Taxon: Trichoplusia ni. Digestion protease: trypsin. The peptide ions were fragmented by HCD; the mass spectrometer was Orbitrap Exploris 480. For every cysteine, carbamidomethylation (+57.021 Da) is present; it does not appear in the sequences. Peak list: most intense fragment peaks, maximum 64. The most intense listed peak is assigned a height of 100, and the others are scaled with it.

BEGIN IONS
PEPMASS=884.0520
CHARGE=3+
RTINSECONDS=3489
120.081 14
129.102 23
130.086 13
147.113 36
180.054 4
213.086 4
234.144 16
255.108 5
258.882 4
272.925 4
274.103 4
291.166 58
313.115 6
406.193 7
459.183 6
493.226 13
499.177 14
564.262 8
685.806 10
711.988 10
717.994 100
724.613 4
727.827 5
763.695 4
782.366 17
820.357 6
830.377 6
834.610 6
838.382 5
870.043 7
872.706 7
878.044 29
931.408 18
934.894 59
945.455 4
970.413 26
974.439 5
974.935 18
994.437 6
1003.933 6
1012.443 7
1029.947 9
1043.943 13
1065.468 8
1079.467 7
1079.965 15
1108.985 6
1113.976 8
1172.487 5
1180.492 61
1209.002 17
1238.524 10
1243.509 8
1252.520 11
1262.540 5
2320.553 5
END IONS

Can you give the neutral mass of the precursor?
2649.134 Da, obtained as 3 × (m/z − 1.00728).

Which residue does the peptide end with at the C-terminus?
Lysine, i.e. K.

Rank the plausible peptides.
[Gln->pyro-Glu]-QNSADWPERERSAENDAFASDGSK, 99%

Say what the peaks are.
120.081 immonium F, 129.102 y1-H2O, 130.086 y1-NH3, 147.113 y1, 234.144 y2, 274.103 SAD internal, 291.166 y3, 313.115 b3, 406.193 y4, 493.226 y5, 499.177 b5, 564.262 y6, 727.827 y14++, 782.366 y8, 820.357 b14++, 878.044 precursor-H2O+++, 934.894 b16++, 970.413 b17++, 974.439 y18-H2O++, 974.935 y18-NH3++, 1043.943 b18++, 1079.467 b19++, 1079.965 b19++ iso1, 1113.976 b20-H2O++, 1180.492 b21++, 1209.002 b22++, 1243.509 b23-H2O++, 1252.520 b23++

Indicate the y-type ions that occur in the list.
y1, y2, y3, y4, y5, y6, y8 and y14.

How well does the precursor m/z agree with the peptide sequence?
We calculate m/z 884.0515, so the error is +0.5 ppm.

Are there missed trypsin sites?
The missed-cleavage count is 2, with no cut after R9 and R11.